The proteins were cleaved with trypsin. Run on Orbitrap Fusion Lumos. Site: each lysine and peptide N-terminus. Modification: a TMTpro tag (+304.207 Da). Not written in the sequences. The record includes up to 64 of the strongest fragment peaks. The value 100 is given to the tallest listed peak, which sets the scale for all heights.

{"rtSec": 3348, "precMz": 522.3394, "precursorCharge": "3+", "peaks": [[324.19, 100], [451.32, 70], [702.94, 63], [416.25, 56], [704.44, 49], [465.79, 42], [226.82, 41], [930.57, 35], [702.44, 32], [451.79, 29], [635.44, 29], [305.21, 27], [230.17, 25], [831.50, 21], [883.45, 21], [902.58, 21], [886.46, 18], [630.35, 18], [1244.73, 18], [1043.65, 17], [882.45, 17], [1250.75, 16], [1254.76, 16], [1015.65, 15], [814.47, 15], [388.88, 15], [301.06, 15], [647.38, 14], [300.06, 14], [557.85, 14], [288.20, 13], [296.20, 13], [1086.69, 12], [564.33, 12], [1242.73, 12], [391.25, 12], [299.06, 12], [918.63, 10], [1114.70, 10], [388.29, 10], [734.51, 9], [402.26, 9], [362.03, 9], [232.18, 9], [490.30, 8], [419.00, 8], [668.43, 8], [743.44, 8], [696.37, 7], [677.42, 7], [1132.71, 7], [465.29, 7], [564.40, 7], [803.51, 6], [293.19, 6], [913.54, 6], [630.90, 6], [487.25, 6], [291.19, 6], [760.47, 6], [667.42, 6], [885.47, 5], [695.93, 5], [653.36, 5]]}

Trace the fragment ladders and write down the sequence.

Precursor record: m/z 522.3394 | charge 3+ | neutral mass 1563.996 Da.

y series (read from the C-terminus; start 19.018, water plus a proton):
y1 451.32: +432.30 = K(+304.21)
y3 635.44: +184.12 = a gap that may be A + L/I (this step gives no order)
y4 734.51: +99.07 = V
y6 918.63: +184.12 = a gap that may be A + L/I (this step gives no order)
End of the y ladder to MH+: 646.37 = a gap that may be R + W, after taking off the terminal +304.21 (this step gives no order)

b-ion ladder, read starting at the N-terminus, from a single proton (1.007):
b ion 647.38: +646.37 = a gap that may be R + W, after taking off the terminal +304.21 (this step gives no order)
b ion 760.47: +113.09 = L/I
b ion 831.50: +71.03 = A
b ion 930.57: +99.07 = V
b ion 1043.65: +113.08 = L/I
b ion 1114.70: +71.05 = A
Delta mass, final b ion to full peptide (MH+ minus water): 432.29 = K(+304.21)

From these steps alone: [gap 646.37]LAVLAK. L is written for L/I.

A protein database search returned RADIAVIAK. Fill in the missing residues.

646.37: (+304.21)-RAD, 646.372 by calculation
Peptide mass: 1563.996 Da (calculated).

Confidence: very high
Ions assigned: 451.32 [y1+], 635.44 [y3+], 734.51 [y4+], 918.63 [y6+], 647.38 [b3+], 324.19 [b3++], 760.47 [b4+], 831.50 [b5+], 416.25 [b5++], 930.57 [b6+], 465.79 [b6++], 1043.65 [b7+], 1114.70 [b8+], 557.85 [b8++], 1015.65 [y7-H2O+], 1086.69 [y8-H2O+], 630.35 [b3-NH3+], 743.44 [b4-NH3+], 814.47 [b5-NH3+], 913.54 [b6-NH3+], 803.51 [a5+], 902.58 [a6+], 305.21 [whole tag]